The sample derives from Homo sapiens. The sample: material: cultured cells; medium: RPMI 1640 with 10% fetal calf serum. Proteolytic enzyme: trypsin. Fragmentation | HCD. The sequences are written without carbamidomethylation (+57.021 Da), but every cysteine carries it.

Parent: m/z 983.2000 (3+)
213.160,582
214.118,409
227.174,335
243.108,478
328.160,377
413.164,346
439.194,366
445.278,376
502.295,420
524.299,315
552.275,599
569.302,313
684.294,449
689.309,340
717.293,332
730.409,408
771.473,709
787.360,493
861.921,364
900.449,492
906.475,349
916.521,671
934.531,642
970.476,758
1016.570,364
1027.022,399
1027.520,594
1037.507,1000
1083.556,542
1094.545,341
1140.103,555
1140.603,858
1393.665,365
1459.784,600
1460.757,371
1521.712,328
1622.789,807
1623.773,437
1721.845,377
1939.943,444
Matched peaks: 787.360 = y6, 900.449 = y7 +L, 1037.507 = y8 +H, 1393.665 = y11 +EQV, 1521.712 = y12 +Q, 1622.789 = y13 +T, 1721.845 = y14 +V, 1939.943 = y16 +FA, 970.476 = y16^2, 1027.022 = y17^2 +I, 1083.556 = y18^2 +L, 1140.103 = y19^2 +L, 213.160 = b2 +LV, 569.302 = b5 +QNN, 552.275 = b5-NH3, 214.118 = internal NV, 227.174 = internal LL, 243.108 = internal QN, 328.160 = internal NNV, 445.278 = internal LIFA, 1027.520 = y17^2+i, 1140.603 = y19^2+i
Putative peptide: LVQNNVLLIFAVTQEQVHLYENYAK as its M+1 isotope (90%)
Formula: C136H212N34O39 | Calculated monoisotopic mass: 2945.5651 Da | Taxon: Homo sapiens | Observed mass: 2946.578 Da (M+1 peak) | Order not shown by the fragments: L1-V2, Q3-N5, F10-A11, E15-V17, Y20-K25